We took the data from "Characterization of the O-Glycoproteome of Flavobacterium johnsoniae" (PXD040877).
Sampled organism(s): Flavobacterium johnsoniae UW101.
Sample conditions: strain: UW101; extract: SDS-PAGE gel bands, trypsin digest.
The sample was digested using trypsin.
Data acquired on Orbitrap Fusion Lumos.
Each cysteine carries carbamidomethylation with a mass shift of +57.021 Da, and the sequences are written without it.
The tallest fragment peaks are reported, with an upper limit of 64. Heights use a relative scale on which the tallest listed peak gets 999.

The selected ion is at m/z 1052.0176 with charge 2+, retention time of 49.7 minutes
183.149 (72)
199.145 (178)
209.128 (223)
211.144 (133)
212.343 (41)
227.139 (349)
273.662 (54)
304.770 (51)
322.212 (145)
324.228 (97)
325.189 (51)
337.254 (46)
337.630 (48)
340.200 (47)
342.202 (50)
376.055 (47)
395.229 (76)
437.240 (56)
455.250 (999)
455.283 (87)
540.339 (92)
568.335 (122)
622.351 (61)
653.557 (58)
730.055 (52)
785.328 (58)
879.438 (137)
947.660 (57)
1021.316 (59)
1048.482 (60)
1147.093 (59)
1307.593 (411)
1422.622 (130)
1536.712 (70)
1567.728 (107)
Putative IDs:
- [Delta:H(2)C(2)]-VTLDIIDPDTDCPVQFTK [40%]
- something unlisted [60%]
Ion assignments:
* 199.145 = a2
* 209.128 = b2-H2O
* 227.139 = b2
* 322.212 = b3-H2O
* 325.189 = internal PVQ
* 342.202 = internal LDI
* 395.229 = y3
* 437.240 = b4-H2O
* 455.250 = b4
* 540.339 = a5
* 568.335 = b5
* 622.351 = y5
* 879.438 = y7
* 1307.593 = y11
* 1422.622 = y12